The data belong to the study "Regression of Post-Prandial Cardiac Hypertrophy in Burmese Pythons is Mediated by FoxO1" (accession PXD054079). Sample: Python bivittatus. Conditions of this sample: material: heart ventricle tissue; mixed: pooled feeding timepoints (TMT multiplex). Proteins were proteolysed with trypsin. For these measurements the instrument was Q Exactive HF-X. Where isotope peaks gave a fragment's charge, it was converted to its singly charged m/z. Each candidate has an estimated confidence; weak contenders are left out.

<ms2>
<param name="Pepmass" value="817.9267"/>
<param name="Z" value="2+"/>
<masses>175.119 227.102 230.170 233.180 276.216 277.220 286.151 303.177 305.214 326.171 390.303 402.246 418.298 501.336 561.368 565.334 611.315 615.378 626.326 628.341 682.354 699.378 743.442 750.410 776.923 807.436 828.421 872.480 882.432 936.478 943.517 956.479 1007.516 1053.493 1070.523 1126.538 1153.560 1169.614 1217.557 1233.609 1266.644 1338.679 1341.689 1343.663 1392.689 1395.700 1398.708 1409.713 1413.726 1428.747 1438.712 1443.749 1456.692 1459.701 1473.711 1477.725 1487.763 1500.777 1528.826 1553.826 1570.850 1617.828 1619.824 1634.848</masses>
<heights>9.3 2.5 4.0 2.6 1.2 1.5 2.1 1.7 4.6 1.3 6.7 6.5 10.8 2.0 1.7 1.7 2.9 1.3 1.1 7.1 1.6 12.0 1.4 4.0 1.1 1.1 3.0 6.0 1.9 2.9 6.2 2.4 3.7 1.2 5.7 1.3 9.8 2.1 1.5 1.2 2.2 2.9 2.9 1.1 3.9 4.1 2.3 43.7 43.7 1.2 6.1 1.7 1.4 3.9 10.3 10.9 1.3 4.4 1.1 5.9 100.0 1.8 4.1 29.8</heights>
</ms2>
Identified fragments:
| m/z | ion |
|---|---|
| 175.119 | y1 |
| 286.151 | y2-NH3 |
| 303.177 | y2 |
| 305.214 | whole tag |
| 390.303 | a1 |
| 402.246 | y3 |
| 418.298 | b1 |
| 501.336 | b2-CH4SO |
| 565.334 | b2 |
| 611.315 | y5-NH3 |
| 615.378 | b3-CH4SO |
| 628.341 | y5 |
| 682.354 | y6-NH3 |
| 699.378 | y6 |
| 743.442 | b4-CH4SO |
| 807.436 | b4 |
| 828.421 | y7 |
| 872.480 | b5-CH4SO |
| 936.478 | b5 |
| 943.517 | b6-CH4SO |
| 956.479 | y8 |
| 1007.516 | b6 |
| 1053.493 | y9-NH3 |
| 1070.523 | y9 |
| 1153.560 | y10-CH4SO |
| 1169.614 | b8-CH4SO |
| 1217.557 | y10 |
| 1233.609 | b8 |
| 1634.848 | prec |
First choice: (tmtpro)-LM(ox)NQEAPEVQR
Assignment confidence: 0.99
Modified residues: a TMTpro tag on the N-terminus and oxidation on M2
Elemental formula: C62[13C]7H116N18[15N]2O23S
Calculated mass: 1633.8418 Da
Explained intensity: 34%
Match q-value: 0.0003
Protein match: Xin actin-binding repeat-containing protein 2 (XIRP2, A0A9F2R0K0)
Protein's organism: Python bivittatus
Neutral mass: 1633.839 Da